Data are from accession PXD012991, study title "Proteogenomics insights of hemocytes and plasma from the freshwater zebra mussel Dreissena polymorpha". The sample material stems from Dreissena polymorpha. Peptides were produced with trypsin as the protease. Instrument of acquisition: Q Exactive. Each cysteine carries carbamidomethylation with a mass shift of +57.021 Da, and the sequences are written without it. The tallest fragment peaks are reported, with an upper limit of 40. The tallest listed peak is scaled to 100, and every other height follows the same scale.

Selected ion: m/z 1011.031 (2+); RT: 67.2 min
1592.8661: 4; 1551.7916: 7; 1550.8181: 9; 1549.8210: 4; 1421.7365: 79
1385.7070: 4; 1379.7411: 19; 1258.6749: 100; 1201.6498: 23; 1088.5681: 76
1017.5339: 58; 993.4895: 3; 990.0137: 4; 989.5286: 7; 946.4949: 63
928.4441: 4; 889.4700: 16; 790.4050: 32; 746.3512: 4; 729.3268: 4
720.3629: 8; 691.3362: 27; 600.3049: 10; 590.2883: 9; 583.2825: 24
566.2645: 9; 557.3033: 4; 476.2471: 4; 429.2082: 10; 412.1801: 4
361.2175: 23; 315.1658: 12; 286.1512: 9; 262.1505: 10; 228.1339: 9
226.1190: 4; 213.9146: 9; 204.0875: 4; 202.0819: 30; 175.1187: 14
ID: SNLNK(+43.01)YGLAAGVVTNDVSR (confidence 90%)
Modified residues: carbamylation on K5; Intensity explained: 86%; Bond coverage: 17 of 18; Precursor neutral mass: 2020.047 Da; Order not fixed by the main ion series: S1-N2
Fragment annotation: 175.1187 is y1 | 202.0819 is b2 | 228.1339 is int NL | 262.1505 is y2 | 286.1512 is int NK(+43.01) | 315.1658 is b3 | 361.2175 is y3 | 412.1801 is b4-NH3 | 429.2082 is b4 | 476.2471 is y4 | 583.2825 is b5-NH3 | 590.2883 is y5 | 600.3049 is b5 | 691.3362 is y6 | 746.3512 is b6-NH3 | 790.4050 is y7 | 889.4700 is y8 | 946.4949 is y9 | 1017.5339 is y10 | 1088.5681 is y11 | 1201.6498 is y12 | 1258.6749 is y13 | 1421.7365 is y14